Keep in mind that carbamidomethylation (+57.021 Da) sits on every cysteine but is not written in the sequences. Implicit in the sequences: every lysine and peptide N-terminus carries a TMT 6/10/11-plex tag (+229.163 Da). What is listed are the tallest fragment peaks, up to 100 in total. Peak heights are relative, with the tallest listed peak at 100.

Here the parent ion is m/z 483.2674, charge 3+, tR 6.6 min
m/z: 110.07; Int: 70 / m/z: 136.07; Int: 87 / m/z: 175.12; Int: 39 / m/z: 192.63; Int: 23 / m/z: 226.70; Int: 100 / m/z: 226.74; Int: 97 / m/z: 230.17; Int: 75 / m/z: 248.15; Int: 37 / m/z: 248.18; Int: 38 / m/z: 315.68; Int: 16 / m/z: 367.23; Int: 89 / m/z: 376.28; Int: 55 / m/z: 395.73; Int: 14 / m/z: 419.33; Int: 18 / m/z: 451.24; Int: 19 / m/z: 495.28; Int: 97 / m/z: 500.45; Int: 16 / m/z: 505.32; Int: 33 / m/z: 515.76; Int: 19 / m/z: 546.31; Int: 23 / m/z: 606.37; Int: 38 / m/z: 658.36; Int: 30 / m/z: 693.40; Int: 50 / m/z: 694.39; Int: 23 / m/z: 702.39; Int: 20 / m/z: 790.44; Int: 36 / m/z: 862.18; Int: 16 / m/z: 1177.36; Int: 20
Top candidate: HQYPSTEK
Estimated confidence: firm, 99%
Also possible: none close
Calculated monoisotopic mass: 1446.7873 Da | Share of listed intensity explained: 59% | Measured neutral mass: 1446.780 Da
Assignments:
110.07,Imm-H
136.07,Imm-Y
230.17,intact tag
248.15,b2++
367.23,b1
376.28,y1
395.73,y5++
495.28,b2
505.32,y2
606.37,y3
658.36,b3
693.40,y4
790.44,y5

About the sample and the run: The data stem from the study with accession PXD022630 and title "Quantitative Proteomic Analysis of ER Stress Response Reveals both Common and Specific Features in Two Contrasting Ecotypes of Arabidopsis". The sample was prepared from Arabidopsis thaliana. The sample: material: whole seedlings. Proteins were proteolysed with trypsin. Instrument and fragmentation method: Q Exactive, HCD.